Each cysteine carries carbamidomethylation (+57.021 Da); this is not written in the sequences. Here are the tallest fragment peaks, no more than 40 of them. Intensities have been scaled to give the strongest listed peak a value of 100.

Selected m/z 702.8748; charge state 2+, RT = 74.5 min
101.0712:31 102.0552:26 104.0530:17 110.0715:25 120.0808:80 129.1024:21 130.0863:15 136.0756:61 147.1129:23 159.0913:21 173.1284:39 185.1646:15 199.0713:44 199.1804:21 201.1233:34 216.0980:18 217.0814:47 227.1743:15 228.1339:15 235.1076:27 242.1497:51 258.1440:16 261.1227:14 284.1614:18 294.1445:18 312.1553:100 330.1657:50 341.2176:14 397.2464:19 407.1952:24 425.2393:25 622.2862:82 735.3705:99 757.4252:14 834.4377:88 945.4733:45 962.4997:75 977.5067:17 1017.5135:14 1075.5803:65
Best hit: ESILQVLSQMEK, probability 99%
Mods: none
Stretches of unproven order: E1-S2, S8-Q9, M10-E11
Peak assignments:
101.0712 31 immonium Q
102.0552 26 a(1)
104.0530 17 immonium M
110.0715 25 unassigned
120.0808 80 unassigned
129.1024 21 y(1)-H2O
130.0863 15 y(1)-NH3
136.0756 61 unassigned
147.1129 23 y(1)
159.0913 21 unassigned
173.1284 39 internal-SI-CO
185.1646 15 unassigned
199.0713 44 b(2)-H2O
199.1804 21 internal-IL-CO
201.1233 34 internal-SI
216.0980 18 internal-SQ
217.0814 47 b(2)
227.1743 15 internal-IL
228.1339 15 internal-QV
235.1076 27 unassigned
242.1497 51 internal-LQ
258.1440 16 y(2)-H2O
261.1227 14 unassigned
284.1614 18 unassigned
294.1445 18 unassigned
312.1553 100 b(3)-H2O
330.1657 50 b(3)
341.2176 14 internal-LQV
397.2464 19 unassigned
407.1952 24 y(3)
425.2393 25 b(4)-H2O
622.2862 82 y(5)
735.3705 99 y(6)
757.4252 14 unassigned
834.4377 88 y(7)
945.4733 45 y(8)-NH3
962.4997 75 y(8)
977.5067 17 unassigned
1017.5135 14 unassigned
1075.5803 65 y(9)

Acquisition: The sample was sourced from Homo sapiens. The sample: strain: HCA2-hTert; material: primary fibroblasts; genotype: ATG5 knockout; treatment: heavy SILAC labeling (13C6 Arg, 13C6 Lys); time: 4 days of labeling; medium: SILAC MEM with 15% dialyzed FBS; setting: confluent quiescent culture; fraction: 5. The technique used to fragment the peptides was HCD.